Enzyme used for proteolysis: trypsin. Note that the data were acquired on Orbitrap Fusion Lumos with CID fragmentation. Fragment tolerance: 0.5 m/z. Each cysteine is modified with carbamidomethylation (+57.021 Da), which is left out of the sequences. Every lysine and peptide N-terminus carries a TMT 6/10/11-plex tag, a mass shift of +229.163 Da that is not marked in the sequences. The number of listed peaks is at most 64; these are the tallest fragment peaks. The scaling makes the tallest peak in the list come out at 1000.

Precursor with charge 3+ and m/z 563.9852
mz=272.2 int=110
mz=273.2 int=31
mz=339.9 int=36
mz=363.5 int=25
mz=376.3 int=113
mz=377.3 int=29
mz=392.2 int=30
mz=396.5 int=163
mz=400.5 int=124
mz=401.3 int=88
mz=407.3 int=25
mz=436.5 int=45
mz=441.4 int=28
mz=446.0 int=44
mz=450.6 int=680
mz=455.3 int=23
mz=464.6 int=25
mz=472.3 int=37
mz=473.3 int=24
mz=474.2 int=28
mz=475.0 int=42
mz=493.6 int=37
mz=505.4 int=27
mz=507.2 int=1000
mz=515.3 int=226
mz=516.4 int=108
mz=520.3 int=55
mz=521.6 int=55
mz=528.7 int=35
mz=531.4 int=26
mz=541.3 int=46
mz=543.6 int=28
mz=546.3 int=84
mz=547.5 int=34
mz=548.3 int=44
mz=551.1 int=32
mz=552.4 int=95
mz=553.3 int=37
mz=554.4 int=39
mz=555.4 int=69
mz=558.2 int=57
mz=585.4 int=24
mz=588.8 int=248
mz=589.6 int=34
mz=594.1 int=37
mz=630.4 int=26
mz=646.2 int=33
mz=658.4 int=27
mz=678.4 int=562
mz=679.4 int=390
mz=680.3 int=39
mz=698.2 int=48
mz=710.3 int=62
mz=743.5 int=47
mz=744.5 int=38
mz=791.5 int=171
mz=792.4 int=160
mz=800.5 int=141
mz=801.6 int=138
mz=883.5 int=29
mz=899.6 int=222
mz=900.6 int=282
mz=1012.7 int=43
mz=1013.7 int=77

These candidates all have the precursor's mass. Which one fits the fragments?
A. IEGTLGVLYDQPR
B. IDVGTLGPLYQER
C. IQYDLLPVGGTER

The answer is A. Counting the matched b and y ions gives 15 for A, 0 for B and 1 for C.

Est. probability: 0.99
Annotated peaks: 272.2 -> y2; 396.5 -> y6^2+; 446.0 -> y7^2+; 450.6 -> b7^2+; 472.3 -> b2; 507.2 -> b8^2+; 515.3 -> y4; 588.8 -> b9^2+; 630.4 -> b4; 678.4 -> y5; 743.5 -> b5; 791.5 -> y6; 800.5 -> b6; 899.6 -> b7; 1012.7 -> b8